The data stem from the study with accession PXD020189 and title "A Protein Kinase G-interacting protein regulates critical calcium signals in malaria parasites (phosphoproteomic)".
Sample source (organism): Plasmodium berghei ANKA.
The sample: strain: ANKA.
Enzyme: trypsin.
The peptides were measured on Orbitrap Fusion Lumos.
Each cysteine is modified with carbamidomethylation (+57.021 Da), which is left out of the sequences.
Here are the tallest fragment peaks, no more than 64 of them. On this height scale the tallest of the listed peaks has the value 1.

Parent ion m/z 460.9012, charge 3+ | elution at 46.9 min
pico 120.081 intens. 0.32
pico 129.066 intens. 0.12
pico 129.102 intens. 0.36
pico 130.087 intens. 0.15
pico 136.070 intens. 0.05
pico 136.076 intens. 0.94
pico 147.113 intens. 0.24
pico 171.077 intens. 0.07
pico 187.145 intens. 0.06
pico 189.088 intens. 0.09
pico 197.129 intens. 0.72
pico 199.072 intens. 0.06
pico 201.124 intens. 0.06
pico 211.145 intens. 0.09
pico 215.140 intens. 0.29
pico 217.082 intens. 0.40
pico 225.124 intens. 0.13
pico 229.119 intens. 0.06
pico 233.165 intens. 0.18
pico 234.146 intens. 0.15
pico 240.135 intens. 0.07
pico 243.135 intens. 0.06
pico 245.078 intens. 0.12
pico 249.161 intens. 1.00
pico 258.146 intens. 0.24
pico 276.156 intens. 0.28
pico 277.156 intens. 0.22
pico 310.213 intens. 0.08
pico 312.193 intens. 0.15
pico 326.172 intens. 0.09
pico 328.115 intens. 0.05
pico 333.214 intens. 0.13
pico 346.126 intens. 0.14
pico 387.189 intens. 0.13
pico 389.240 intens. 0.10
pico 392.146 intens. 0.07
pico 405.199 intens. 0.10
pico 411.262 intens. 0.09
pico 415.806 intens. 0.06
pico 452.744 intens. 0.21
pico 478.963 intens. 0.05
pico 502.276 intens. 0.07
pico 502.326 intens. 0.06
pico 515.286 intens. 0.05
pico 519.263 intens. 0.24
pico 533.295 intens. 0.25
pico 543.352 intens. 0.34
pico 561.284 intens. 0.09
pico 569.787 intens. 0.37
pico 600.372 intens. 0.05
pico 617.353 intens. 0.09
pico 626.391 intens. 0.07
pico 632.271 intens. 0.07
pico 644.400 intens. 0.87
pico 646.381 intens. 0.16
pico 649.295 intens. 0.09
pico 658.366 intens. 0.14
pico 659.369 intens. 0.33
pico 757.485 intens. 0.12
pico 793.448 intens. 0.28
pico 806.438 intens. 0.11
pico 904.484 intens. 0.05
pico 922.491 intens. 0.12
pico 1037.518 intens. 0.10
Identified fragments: 147.113 [y1 +K], 276.156 [y2 +E], 405.199 [y3 +E], 533.295 [y4 +K], 646.381 [y5 +I], 793.448 [y6 +F], 922.491 [y7 +E], 1037.518 [y8 +D], 519.263 [y8(2+)], 569.787 [y9(2+) +T], 243.135 [b2 +EL], 129.102 [y1-H2O], 130.087 [y1-NH3], 258.146 [y2-H2O], 387.189 [y3-H2O], 515.286 [y4-H2O], 904.484 [y7-H2O], 452.744 [y7-H2O(2+)], 225.124 [b2-H2O], 326.172 [b3-H2O], 215.140 [a2], 328.115 [internal TDE-H2O], 346.126 [internal TDE], 392.146 [internal DEF], 120.081 [immonium F]
Putative peptide: ELTDEFIKEEK (prob. 0.99)
Mods: none
Elemental formula: C61H97N13O23
Error: -0.2 ppm
Bond coverage: 9 of 10
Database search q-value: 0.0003
Source protein: Dynein heavy chain, putative (PBANKA_0925400, A0A509AM69)
Precursor neutral mass: 1379.682 Da
Likely also present: YITPLVSK [z=2] - 234.146 [y2], 277.156 [b2], 333.214 [y3], 543.352 [y5], 644.400 [y6], 757.485 [y7]